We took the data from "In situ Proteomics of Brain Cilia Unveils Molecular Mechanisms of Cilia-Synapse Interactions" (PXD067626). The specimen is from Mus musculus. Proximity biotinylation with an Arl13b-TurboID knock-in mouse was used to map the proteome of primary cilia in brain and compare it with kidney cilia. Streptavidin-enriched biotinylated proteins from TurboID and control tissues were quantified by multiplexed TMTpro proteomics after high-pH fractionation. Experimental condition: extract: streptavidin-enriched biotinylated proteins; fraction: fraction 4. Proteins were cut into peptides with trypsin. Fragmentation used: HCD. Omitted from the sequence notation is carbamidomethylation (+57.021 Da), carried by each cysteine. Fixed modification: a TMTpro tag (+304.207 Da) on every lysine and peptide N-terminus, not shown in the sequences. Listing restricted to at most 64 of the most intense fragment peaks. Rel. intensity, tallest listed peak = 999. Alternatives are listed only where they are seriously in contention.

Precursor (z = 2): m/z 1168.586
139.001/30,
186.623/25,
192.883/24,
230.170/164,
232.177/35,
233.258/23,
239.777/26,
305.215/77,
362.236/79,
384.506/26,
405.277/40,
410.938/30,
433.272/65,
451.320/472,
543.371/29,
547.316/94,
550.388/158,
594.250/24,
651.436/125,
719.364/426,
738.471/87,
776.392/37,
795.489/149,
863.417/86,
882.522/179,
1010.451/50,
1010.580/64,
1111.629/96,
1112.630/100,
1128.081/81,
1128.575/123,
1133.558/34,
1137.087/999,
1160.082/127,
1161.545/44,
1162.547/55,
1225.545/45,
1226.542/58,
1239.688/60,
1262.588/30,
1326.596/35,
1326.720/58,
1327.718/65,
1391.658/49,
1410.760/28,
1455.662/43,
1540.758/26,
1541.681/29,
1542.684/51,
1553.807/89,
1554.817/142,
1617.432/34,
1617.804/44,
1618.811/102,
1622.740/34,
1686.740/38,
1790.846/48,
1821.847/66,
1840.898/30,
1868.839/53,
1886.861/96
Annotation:
mz,ion
451.32,y1 +K
550.39,y2 +V
651.44,y3 +T
738.47,y4 +S
795.49,y5 +G
882.52,y6 +S
1010.58,y7 +Q
1111.63,y8 +T
1239.69,y9 +Q
1326.72,y10 +S
1617.80,y13 +GSM(+15.99)
362.24,b1 +G
433.27,b2 +A
547.32,b3 +N
719.36,b5 +GD
776.39,b6 +G
863.42,b7 +S
1010.45,b8 +M(+15.99)
1225.55,b10 +SQ
1326.60,b11 +T
1541.68,b13 +QS
1553.81,y13-CH4SO
1886.86,y16-NH3
1161.55,b10-CH4SO
1262.59,b11-CH4SO
1821.85,b17-CH4SO
1868.84,b17-NH3
405.28,a2
1160.08,precursor-NH3^2+
305.22,intact tag
1112.63,y8 iso1
1162.55,b10-CH4SO iso1
1226.54,b10 iso1
1327.72,y10 iso1
1542.68,b13 iso1
1554.82,y13-CH4SO iso1
Best hit: GANGDGSM(+15.99)SQTQSGSTVK [99%]
Chemical formula: C81[13C]14H160N24[15N]4O37S
Calculated monoisotopic mass: 2335.1571 Da
Neutral mass: 2335.157 Da
Specificity: one end was not made by the enzyme
Residues the ladder does not order: G4-D5